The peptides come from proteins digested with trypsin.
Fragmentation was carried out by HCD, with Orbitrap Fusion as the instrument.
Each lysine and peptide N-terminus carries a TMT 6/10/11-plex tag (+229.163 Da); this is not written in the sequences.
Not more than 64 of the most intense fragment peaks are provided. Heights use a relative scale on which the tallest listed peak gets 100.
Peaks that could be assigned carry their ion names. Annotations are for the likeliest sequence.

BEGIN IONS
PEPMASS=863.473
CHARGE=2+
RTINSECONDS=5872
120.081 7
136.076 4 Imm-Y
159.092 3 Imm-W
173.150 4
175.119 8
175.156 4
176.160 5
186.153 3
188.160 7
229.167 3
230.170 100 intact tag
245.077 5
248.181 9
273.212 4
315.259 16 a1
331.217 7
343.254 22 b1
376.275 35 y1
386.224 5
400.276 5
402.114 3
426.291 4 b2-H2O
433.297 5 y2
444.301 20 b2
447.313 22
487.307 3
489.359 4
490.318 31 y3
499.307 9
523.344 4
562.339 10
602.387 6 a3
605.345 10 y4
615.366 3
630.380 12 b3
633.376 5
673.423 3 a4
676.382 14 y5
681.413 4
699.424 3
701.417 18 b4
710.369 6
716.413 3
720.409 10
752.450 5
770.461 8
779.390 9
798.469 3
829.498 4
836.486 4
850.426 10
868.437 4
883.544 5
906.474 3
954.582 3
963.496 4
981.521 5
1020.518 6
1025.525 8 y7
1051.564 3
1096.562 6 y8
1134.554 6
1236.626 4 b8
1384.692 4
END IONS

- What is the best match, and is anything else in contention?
  ITWAYWADGGK (confidence 0.99)

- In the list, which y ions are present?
  y1, y2, y3, y4, y5, y7 and y8.

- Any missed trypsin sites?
  Count: 0.

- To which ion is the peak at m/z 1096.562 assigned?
  Peak m/z 1096.562 -> y8: the last 8 residues (AYWADGGK), charge 1+.

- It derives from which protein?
  lysozyme (l(2)k04810, Q7JYZ0), residues 62 to 72.